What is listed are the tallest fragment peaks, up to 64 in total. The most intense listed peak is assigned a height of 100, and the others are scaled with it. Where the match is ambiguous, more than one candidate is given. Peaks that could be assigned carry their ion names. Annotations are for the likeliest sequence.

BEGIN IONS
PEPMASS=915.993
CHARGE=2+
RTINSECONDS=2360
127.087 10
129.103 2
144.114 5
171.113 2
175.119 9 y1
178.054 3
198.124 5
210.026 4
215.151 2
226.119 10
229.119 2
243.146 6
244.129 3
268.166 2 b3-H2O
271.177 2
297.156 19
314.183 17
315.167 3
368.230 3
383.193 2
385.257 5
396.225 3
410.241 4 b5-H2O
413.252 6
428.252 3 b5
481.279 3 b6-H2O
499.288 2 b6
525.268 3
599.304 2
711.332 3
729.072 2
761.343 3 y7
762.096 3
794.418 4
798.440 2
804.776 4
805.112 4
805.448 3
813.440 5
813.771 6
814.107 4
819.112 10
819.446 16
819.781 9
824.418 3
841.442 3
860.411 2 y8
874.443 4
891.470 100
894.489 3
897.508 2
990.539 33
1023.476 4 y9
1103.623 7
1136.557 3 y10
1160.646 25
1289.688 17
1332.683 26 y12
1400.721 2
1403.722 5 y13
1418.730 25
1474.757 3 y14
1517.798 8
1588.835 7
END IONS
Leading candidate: LATAAAPVLYVSGEESPR
Confidence: 90%
Next best: n/a
Modifications: none
Chemical formula: C81H131N21O27
Intensity explained: 14%
Backbone bonds with an ion: 8 of 17
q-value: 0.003
Protein: DNA repair protein RadA (radA, A0A0S4KX60)
Location: 111-128
Protein's organism: Candidatus Nitrospira

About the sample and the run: The specimen is from Candidatus Nitrospira inopinata. Digested with trypsin. Recorded with HCD fragmentation (instrument: Q Exactive HF).